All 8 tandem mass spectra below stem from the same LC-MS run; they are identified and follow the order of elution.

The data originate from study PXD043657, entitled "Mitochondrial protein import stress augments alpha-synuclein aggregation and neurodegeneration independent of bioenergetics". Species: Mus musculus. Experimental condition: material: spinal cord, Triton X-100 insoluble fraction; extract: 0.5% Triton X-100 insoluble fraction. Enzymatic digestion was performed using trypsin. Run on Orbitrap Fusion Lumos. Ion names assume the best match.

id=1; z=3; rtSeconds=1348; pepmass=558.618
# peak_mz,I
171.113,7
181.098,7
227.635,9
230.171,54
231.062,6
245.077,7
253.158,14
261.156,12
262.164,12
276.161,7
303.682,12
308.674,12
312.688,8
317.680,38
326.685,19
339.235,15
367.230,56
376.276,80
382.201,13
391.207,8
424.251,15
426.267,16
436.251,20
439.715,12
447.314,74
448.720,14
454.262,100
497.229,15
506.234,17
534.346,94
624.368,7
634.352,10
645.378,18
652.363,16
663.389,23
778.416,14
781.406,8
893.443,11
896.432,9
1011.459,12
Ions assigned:
- y1+ +K[+229.1629], 376.276
- y2+ +A, 447.314
- y3+ +S, 534.346
- y4+ +E, 663.389
- y5+ +D, 778.416
- y6+ +D, 893.443
- b1+ +[+229.1629]-H, 367.230
- b2+ +S, 454.262
- b2++, 227.635
- b3++ +P, 276.161
- b4+ +T, 652.363
- b4++, 326.685
- b5+ +E, 781.406
- b5++, 391.207
- b6+ +D, 896.432
- b6++, 448.720
- b7+ +D, 1011.459
- b7++, 506.234
- y4-H2O+, 645.378
- b2-H2O+, 436.251
- b4-H2O+, 634.352
- b4-H2O++, 317.680
- b5-H2O++, 382.201
- b6-H2O++, 439.715
- b7-H2O++, 497.229
- a1+, 339.235
- a2+, 426.267
- a4+, 624.368
- internal DD, 231.062
- internal ED, 245.077
- whole tag, 230.171
Peptide candidates:
  [+229.1629]-HSPTEDDESAK[+229.1629] (99%)
Formula: C64[13C]8H114N16[15N]2O27 | Share of listed intensity explained: 89% | Cleavages seen: 10 of 10 | From protein: Microtubule-associated protein 1B (Map1b, P14873) | Protein positions: 966-976

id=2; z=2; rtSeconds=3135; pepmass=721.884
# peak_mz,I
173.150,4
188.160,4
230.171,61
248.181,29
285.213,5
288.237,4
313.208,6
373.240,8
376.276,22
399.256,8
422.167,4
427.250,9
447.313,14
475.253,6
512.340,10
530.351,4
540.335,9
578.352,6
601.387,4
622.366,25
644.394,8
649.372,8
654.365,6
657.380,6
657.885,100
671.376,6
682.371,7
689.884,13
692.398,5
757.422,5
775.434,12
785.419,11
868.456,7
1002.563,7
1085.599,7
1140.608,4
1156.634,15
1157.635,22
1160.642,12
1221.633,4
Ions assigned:
- y1+ +K[+229.1629], 376.276
- y2+ +A, 447.313
- y3+ +M, 578.352
- y4+ +N, 692.398
- y5-CH4SO+, 775.434
- y7-CH4SO+, 1002.563
- b2-CH4SO+, 427.250
- b3-CH4SO+, 540.335
- prec-CH4SO++, 689.884
- whole tag, 230.171
Peptide candidates:
  [+229.1629]-M[+15.9949]NLM[+15.9949]NMAK[+229.1629] (85%)
Formula: C54[13C]8H109N13[15N]2O17S3 | Share of listed intensity explained: 31% | Cleavages seen: 4 of 7

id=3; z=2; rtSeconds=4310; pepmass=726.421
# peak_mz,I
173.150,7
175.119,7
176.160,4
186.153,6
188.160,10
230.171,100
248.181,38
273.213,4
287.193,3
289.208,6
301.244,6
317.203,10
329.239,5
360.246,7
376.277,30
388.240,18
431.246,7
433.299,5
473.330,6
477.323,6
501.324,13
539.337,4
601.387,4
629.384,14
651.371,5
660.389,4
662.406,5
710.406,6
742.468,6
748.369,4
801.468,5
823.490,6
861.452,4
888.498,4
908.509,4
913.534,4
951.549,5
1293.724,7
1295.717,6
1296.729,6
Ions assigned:
- y1+ +K[+229.1629], 376.277
- y2+ +G, 433.299
- y4+ +SM, 651.371
- y7+ +GSL, 908.509
- b1+ +[+229.1629]-G, 287.193
- b3+ +GS, 431.246
- b7+, 801.468
- b8+ +S, 888.498
- whole tag, 230.171
Peptide candidates:
  [+229.1629]-GGSLGSLSMGK[+229.1629] (99%)
Formula: C56[13C]8H112N14[15N]2O19S | Share of listed intensity explained: 41% | Cleavages seen: 7 of 10 | From protein: Coiled-coil domain-containing protein 136 (Ccdc136, Q3TVA9) | Protein positions: 35-45

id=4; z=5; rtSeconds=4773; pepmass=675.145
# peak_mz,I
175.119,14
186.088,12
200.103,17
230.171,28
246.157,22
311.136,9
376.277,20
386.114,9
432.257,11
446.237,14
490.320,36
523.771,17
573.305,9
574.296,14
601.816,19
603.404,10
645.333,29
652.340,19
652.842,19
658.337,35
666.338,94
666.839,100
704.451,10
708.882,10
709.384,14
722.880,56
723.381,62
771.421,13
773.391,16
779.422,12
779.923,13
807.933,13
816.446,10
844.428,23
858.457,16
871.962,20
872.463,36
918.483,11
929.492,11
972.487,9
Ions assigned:
- y1+ +R, 175.119
- y2+ +A, 246.157
- y4+ +AE, 446.237
- y5+ +Q, 574.296
- y6+ +A, 645.333
- y7+ +Q, 773.391
- y8+ +A, 844.428
- y9+ +Q, 972.487
- b6++, 523.771
- b7++ +V, 573.305
- b8++ +G, 601.816
- b9++ +E, 666.338
- b10++ +L, 722.880
- b11++ +L, 779.422
- b12++ +G, 807.933
- b13++ +Q, 871.962
- b4-NH3+, 771.421
- internal GQ, 186.088
- internal AQ, 200.103
- whole tag, 230.171
- b9++ iso1, 666.839
- b10++ iso1, 723.381
- b11++ iso1, 779.923
- b13++ iso1, 872.463
Peptide candidates:
  [+229.1629]-RHHQEEVGELLGQIQGC[+57.0215]GAAQAQAQAEAR (99%)
Formula: C136[13C]4H228N47[15N]O47S | Share of listed intensity explained: 73% | Cleavages seen: 16 of 28 | From protein: Neurofilament heavy polypeptide (Nefh, P19246) | Protein positions: 230-258

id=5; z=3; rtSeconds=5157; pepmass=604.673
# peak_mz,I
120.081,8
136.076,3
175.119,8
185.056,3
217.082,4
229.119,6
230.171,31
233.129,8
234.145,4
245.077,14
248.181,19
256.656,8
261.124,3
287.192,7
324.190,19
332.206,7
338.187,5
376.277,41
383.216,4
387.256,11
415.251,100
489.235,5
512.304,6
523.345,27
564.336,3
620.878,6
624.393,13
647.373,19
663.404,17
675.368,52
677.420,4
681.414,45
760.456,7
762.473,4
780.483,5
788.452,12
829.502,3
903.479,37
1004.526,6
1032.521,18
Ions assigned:
- y1+ +K[+229.1629], 376.277
- y2+ +F, 523.345
- y3+ +T, 624.393
- y4+ +G, 681.414
- y5+ +V, 780.483
- b1+ +[+229.1629]-G, 287.192
- b2+ +Q, 415.251
- b3+ +P, 512.304
- b4+ +Y, 675.368
- b5+ +I, 788.452
- b6+ +D, 903.479
- b7+ +E, 1032.521
- y4-H2O+, 663.404
- y4-H2O++, 332.206
- y5-H2O+, 762.473
- a2+, 387.256
- a4+, 647.373
- a5+, 760.456
- a7+, 1004.526
- internal DE-CO, 217.082
- internal ID, 229.119
- internal PY-CO, 233.129
- internal DE, 245.077
- internal PY, 261.124
- internal PYID, 489.235
- Imm-F, 120.081
- Imm-Y, 136.076
- whole tag, 230.171
Peptide candidates:
  [+229.1629]-GQPYIDEVGTFK[+229.1629] (99%)
Formula: C78[13C]8H132N16[15N]2O24 | Share of listed intensity explained: 86% | Cleavages seen: 11 of 11 | From protein: Myelin protein P0 (Mpz, A0A5F8MPM4) | Protein positions: 85-96

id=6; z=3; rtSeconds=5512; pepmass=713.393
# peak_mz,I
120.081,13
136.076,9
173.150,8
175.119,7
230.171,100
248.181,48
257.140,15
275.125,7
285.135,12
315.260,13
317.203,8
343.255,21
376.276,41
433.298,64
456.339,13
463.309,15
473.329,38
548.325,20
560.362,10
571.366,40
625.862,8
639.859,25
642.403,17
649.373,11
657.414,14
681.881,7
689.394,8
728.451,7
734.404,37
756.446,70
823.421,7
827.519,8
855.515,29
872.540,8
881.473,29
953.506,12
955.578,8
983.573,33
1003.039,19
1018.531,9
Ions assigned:
- y1+ +K[+229.1629], 376.276
- y2+ +G, 433.298
- y3+ +D, 548.325
- y4+ +W, 734.404
- y5+ +F, 881.473
- y6+ +H, 1018.531
- b1+ +[+229.1629]-L, 343.255
- b2+ +I, 456.339
- b3+ +D, 571.366
- b4+ +A, 642.403
- b5+ +N, 756.446
- b6+ +V, 855.515
- b7+ +Q, 983.573
- a1+, 315.260
- a5+, 728.451
- a6+, 827.519
- a7+, 955.578
- internal HF-CO, 257.140
- internal HH, 275.125
- internal HF, 285.135
- Imm-F, 120.081
- whole tag, 230.171
Peptide candidates:
  [+229.1629]-LIDANVQHHFWDGK[+229.1629] (99%)
Formula: C93[13C]8H150N24[15N]2O25 | Share of listed intensity explained: 70% | Cleavages seen: 13 of 13 | From protein: Scrapie-responsive protein 1 (Scrg1, O88745) | Protein positions: 50-63

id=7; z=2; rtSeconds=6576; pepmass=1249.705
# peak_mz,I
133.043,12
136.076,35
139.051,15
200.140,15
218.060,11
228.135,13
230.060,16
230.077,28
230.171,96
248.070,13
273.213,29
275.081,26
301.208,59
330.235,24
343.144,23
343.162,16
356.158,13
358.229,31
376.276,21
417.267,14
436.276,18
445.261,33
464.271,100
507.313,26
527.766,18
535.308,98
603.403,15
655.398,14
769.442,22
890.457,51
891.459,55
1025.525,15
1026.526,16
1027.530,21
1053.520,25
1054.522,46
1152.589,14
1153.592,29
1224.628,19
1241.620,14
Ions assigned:
- y1+ +K[+229.1629], 376.276
- y3+ +NL, 603.403
- b1+ +[+229.1629]-Q, 358.229
- b2+ +S, 445.261
- b4+ +PI, 655.398
- b5+ +N, 769.442
- b9+, 1241.620
- a1+, 330.235
- a2+, 417.267
- whole tag, 230.171
Peptide candidates:
  [+229.1629]-QSPINIDEDLTQVNVNLK[+229.1629] (90%)
Formula: C103[13C]8H186N26[15N]2O36 | Share of listed intensity explained: 25% | Cleavages seen: 7 of 17 | From protein: Receptor-type tyrosine-protein phosphatase zeta (Ptprz1, B9EKR1) | Protein positions: 61-78

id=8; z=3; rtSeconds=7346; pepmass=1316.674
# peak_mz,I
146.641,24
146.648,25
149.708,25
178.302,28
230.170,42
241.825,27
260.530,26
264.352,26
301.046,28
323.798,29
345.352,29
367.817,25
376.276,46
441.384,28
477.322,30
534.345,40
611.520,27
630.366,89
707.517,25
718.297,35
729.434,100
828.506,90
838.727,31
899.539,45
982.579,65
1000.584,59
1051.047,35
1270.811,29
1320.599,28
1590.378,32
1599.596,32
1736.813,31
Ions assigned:
- y1+ +K[+229.1629], 376.276
- y2+ +T, 477.322
- y3+ +G, 534.345
- b4+, 630.366
- b5+ +V, 729.434
- b6+ +V, 828.506
- b7+ +A, 899.539
- b8+ +T, 1000.584
- b8-H2O+, 982.579
- whole tag, 230.170
Peptide candidates:
  [+229.1629]-VTEAVVATMPEGLTPDLVQEAC[+57.0215]ESELNEATGTK[+229.1629] (90%)
Formula: C162[13C]8H281N39[15N]2O61S2 | Share of listed intensity explained: 49% | Cleavages seen: 8 of 32 | From protein: Reticulon-4 (Rtn4, Q99P72) | Protein positions: 516-548